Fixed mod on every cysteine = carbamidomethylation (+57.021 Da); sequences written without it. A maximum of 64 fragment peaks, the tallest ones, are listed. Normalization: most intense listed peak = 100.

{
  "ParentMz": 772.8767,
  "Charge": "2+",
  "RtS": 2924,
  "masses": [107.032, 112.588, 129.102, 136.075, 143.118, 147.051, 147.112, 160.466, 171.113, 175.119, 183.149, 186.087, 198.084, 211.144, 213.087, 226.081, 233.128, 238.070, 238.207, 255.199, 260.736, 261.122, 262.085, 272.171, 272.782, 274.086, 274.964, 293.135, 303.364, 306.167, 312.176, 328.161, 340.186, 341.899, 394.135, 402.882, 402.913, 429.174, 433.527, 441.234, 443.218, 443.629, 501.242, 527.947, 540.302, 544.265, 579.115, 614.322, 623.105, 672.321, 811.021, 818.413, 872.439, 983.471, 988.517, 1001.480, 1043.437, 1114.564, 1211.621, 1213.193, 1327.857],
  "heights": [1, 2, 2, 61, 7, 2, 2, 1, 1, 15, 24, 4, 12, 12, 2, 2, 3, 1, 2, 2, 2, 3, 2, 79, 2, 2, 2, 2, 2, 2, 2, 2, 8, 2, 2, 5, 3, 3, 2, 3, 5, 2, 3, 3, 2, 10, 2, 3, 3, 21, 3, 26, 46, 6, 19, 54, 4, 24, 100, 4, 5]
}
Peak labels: 175.119 y1, 186.087 b2, 272.171 y2, 429.174 b4, 501.242 y4, 614.322 y5, 818.413 y7, 988.517 y9
Leading candidate: ANENQGIGFLNDPR - 0.99
Mods: none; Molecular formula: C65H101N21O23; Precursor mass error: +0.6 ppm; Backbone bonds with an ion: 8 of 13; Precursor neutral mass: 1543.739 Da; Order not shown by the fragments: A1-N2, E3-N4, G6-I7, G8-F9, N11-D12
Probable co-eluting peptide: GLYPLETVQTMHR (2+, m/z 772.90): 171.113 b2, 312.176 y2, 443.218 y3, 544.265 y4, 672.321 y5, 872.439 y7, 1001.480 y8, 1114.564 y9, 1211.621 y10

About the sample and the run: In terms of species, the sample is from Schistosoma mansoni. Sample details: material: esophageal fragment of adult worm; time: adult, 45 days after mouse infection. enzyme=trypsin. Recorded on Q Exactive HF.